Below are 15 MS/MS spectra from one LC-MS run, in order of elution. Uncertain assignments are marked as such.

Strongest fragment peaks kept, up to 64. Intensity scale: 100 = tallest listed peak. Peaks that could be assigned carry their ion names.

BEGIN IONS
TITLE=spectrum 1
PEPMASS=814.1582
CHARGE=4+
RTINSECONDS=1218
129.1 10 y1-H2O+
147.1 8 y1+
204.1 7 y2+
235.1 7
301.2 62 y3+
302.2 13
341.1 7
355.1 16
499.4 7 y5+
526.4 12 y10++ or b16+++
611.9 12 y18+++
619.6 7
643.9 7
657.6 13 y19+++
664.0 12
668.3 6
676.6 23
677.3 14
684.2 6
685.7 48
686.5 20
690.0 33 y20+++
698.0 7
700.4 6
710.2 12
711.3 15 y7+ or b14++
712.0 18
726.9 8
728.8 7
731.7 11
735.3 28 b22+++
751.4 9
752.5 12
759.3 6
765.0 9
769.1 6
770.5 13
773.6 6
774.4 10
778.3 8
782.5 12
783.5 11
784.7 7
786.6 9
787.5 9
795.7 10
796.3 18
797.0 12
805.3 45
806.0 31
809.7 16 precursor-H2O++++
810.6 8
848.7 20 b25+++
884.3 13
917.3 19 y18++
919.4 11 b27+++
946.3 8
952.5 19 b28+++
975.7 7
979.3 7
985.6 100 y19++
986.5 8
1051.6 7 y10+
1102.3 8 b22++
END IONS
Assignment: TTESPKQTGAGEPHPGNKAEGKPQDPDVVPGK (strong)
Elemental formula: C138H221N41O50
Error: +0.8 ppm
Explained intensity: 43%
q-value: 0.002

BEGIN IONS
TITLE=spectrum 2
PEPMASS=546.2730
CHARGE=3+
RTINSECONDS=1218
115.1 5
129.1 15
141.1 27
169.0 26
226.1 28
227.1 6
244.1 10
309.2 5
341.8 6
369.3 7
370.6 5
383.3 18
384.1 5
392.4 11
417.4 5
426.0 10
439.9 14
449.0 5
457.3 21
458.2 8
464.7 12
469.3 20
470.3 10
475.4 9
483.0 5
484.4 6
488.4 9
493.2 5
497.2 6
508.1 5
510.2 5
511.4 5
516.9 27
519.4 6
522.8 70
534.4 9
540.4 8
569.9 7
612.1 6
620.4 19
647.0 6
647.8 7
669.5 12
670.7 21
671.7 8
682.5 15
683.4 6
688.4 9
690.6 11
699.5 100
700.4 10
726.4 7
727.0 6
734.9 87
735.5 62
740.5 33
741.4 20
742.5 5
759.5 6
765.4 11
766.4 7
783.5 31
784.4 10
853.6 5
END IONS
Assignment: no reliable match

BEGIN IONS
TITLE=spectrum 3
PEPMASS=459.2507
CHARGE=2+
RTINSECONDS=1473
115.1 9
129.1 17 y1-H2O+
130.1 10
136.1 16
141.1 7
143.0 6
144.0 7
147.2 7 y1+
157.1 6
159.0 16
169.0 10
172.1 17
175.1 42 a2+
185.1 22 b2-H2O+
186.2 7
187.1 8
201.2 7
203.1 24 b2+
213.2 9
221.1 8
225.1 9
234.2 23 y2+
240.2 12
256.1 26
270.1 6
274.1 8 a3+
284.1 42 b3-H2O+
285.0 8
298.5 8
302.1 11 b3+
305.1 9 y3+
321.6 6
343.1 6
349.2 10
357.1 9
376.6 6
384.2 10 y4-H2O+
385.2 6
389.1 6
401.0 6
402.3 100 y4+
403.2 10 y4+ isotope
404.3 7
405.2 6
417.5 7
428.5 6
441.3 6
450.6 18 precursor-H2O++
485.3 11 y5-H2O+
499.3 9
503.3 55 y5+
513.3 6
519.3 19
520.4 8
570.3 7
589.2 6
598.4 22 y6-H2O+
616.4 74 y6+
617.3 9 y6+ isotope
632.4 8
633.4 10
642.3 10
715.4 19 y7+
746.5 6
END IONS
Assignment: DSVLTPASK (very strong)
Elemental formula: C39H68N10O15
Error: +0.3 ppm
Explained intensity: 58%
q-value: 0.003

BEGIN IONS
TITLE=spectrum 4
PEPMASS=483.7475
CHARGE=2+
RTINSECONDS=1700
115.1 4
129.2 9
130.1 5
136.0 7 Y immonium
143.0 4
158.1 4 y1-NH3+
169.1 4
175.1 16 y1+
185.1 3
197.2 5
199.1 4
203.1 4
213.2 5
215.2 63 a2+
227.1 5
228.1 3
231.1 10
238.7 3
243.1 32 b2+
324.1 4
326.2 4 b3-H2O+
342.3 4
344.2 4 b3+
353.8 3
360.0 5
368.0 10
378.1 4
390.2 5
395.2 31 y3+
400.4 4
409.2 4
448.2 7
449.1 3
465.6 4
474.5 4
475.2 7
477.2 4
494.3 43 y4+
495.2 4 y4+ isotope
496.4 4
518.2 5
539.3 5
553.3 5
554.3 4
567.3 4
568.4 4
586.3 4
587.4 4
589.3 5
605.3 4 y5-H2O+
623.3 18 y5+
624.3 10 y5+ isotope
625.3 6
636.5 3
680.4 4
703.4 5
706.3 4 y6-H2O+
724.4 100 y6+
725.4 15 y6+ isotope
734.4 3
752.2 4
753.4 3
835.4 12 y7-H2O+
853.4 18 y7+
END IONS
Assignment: LETEVGYR (strong)
Elemental formula: C42H67N11O15
Error: -1.4 ppm
Explained intensity: 65%
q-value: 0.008

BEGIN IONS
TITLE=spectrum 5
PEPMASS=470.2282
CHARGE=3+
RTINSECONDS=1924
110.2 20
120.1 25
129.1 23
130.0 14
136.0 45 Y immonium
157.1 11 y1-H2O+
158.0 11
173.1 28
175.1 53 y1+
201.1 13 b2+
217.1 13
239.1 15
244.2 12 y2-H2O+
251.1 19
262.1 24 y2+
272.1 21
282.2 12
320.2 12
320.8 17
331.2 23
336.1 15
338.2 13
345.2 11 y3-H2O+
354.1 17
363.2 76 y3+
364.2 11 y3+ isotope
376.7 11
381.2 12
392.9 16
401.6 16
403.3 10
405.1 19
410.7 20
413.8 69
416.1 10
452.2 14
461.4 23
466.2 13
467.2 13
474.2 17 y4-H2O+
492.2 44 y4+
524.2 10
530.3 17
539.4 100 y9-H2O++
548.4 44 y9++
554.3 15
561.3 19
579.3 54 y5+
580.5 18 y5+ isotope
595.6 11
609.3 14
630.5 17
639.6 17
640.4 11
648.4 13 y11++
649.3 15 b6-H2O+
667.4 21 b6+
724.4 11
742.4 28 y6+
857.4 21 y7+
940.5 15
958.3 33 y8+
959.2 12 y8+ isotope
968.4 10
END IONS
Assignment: LSIHTDYSETSR (very strong)
Elemental formula: C59H93N17O23
Error: -0.2 ppm
Explained intensity: 49%
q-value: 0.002

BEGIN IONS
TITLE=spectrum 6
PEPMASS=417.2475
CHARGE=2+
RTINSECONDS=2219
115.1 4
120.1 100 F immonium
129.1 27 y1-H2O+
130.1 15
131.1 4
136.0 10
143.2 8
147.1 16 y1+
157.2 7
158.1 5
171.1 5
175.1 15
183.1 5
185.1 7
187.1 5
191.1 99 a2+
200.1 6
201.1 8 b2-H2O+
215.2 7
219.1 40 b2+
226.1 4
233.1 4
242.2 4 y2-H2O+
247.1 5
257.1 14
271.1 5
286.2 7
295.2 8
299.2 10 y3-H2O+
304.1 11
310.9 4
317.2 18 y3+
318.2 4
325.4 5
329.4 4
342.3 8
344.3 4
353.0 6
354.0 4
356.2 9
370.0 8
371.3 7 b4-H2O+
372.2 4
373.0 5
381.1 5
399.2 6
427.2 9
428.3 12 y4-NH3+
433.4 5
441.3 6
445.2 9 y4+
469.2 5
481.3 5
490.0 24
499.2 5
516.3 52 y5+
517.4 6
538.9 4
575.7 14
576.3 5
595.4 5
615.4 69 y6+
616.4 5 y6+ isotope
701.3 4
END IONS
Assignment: AFVAQGLK (strong)
Elemental formula: C39H64N10O10
Error: -0.3 ppm
Explained intensity: 59%
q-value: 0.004

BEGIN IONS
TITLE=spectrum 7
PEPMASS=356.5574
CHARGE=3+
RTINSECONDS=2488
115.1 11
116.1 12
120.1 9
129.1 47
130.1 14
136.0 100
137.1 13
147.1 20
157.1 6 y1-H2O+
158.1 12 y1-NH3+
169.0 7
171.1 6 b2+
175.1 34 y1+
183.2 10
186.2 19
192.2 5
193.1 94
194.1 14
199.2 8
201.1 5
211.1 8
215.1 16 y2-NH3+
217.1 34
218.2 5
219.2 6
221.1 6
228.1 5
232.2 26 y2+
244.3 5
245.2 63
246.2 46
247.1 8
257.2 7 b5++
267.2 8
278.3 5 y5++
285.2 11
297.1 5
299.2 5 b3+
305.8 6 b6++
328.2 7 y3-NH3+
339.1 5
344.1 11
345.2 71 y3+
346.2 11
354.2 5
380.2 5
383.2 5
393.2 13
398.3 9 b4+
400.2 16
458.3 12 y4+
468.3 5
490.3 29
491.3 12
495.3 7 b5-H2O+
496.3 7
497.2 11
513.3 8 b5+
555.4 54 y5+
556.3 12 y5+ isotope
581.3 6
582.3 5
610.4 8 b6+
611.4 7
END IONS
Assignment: IGKVDPLIGR (very strong)
Elemental formula: C48H86N14O13
Error: +0.5 ppm
Explained intensity: 29%
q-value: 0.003

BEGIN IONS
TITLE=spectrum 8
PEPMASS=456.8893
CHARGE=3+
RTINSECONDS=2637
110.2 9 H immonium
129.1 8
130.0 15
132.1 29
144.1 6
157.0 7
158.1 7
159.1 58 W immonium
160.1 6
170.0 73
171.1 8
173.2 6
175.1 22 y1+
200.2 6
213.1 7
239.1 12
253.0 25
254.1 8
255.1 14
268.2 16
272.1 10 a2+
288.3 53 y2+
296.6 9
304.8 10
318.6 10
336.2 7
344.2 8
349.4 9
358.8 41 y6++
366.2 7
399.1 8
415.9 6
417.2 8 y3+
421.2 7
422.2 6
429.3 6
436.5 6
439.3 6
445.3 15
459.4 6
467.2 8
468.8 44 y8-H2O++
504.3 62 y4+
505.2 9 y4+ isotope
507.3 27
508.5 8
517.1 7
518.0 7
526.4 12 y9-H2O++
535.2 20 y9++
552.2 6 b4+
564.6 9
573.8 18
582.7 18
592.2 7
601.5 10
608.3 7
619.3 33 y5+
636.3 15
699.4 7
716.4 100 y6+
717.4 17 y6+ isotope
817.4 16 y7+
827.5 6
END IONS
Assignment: WLDHTPDSELR (very strong)
Elemental formula: C60H89N17O20
Error: -0.7 ppm
Explained intensity: 49%
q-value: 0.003

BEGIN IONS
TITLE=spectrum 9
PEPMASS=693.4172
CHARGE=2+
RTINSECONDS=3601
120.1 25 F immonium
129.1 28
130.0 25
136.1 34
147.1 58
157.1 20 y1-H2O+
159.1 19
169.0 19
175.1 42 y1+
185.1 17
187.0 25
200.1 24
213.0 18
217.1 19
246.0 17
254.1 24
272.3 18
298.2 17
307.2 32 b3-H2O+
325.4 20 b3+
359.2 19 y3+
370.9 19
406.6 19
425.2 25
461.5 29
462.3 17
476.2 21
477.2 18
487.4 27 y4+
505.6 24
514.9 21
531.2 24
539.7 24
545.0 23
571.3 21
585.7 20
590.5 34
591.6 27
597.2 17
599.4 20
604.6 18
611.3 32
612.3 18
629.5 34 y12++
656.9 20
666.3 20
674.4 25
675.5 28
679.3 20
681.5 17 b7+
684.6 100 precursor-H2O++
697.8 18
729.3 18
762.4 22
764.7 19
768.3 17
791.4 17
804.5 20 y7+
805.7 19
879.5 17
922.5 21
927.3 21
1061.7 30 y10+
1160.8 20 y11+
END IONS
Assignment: KPVGTVVFAQALR (strong)
Elemental formula: C64H108N18O16
Error: +0.6 ppm
Explained intensity: 26%
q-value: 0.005

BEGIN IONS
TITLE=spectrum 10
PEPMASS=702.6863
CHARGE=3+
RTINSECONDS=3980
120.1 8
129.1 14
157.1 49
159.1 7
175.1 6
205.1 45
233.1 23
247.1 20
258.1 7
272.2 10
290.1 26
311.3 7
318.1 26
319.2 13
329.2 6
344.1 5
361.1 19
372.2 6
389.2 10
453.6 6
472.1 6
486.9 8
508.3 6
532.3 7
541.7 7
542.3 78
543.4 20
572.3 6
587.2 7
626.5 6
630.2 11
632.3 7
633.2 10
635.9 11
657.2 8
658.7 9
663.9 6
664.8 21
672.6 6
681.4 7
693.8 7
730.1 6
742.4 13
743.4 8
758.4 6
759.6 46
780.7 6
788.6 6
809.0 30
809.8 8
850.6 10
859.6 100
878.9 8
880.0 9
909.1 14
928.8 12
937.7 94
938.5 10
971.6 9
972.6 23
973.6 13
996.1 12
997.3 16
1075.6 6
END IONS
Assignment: not identified

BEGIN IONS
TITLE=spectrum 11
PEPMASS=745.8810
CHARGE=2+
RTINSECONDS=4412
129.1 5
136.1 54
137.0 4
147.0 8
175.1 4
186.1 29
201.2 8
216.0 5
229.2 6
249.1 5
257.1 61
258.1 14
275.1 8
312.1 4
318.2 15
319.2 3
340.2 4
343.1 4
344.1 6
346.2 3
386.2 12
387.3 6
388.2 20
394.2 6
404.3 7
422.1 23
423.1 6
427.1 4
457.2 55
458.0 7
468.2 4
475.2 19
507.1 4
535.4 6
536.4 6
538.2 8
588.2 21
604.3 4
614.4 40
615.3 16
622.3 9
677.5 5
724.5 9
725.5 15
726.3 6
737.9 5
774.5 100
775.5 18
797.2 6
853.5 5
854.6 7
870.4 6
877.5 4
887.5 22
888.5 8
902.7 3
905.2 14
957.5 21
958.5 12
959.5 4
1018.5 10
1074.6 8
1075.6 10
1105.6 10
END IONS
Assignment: not identified

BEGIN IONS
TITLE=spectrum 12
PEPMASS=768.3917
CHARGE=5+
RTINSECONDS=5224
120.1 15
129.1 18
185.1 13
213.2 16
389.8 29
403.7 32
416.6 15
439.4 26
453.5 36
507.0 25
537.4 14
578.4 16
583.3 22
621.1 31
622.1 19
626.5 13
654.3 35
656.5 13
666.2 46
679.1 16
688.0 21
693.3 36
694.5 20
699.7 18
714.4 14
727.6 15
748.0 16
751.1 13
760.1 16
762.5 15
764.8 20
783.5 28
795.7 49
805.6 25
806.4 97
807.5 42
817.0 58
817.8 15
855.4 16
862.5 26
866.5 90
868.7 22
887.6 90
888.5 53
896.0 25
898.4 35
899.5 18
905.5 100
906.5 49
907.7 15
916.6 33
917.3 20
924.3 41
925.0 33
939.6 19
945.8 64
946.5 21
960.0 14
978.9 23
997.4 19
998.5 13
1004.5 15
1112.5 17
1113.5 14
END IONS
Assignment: unassigned

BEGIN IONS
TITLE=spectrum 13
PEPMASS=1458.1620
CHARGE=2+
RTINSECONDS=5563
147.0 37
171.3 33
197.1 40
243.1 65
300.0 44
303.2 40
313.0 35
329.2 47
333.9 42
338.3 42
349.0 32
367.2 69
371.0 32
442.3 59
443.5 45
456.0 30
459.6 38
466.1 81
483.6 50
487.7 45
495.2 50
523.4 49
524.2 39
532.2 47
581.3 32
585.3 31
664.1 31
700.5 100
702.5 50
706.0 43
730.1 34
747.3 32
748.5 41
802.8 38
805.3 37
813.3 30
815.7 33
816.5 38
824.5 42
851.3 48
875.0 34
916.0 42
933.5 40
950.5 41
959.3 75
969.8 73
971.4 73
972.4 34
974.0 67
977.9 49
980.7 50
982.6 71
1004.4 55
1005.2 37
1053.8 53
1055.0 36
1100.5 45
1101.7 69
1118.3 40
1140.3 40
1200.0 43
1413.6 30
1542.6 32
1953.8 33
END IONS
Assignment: no confident match

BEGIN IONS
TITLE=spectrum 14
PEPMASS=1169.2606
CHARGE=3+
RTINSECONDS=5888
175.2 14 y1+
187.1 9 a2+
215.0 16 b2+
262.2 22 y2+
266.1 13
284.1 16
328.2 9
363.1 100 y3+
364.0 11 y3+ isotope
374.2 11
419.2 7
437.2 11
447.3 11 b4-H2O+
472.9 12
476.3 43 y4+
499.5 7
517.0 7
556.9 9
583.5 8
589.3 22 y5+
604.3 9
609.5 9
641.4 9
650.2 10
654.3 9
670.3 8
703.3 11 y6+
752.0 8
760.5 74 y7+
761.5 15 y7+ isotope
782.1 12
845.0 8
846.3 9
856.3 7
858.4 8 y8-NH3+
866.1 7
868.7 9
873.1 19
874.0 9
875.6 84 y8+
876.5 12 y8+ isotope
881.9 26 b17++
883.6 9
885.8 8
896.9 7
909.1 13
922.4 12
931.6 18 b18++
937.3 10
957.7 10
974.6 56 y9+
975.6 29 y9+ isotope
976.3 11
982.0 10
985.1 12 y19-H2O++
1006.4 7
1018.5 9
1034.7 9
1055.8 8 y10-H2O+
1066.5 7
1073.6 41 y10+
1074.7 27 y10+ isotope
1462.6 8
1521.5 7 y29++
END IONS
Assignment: LTSYPSIRTDLSNAGADVVDEEVVVDGNLITSR (strong)
Elemental formula: C149H245N41O56
Error: +0.5 ppm
Explained intensity: 64%
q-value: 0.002

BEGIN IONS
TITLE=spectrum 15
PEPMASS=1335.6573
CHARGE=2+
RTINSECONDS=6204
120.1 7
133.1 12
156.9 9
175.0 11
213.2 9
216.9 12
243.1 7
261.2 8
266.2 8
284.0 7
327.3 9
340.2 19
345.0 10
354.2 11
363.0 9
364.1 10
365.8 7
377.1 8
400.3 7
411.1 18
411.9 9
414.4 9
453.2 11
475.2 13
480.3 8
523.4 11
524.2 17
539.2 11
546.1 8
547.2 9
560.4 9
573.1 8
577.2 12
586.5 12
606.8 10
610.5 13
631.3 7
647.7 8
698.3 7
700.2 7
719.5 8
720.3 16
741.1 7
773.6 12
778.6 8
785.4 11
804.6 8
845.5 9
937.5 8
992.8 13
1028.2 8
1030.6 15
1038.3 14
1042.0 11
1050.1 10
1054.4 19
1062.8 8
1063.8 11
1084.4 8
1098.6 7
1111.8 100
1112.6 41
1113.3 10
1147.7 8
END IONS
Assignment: unidentified

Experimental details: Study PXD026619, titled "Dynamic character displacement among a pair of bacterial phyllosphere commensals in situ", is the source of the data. Species in the dataset: Rhizobium sp. Leaf68 and Sphingomonas sp. Leaf257. enzyme=trypsin. The spectra come from Orbitrap Fusion, and fragmentation was by HCD. MS2 resolution: low (0.5 m/z tolerance).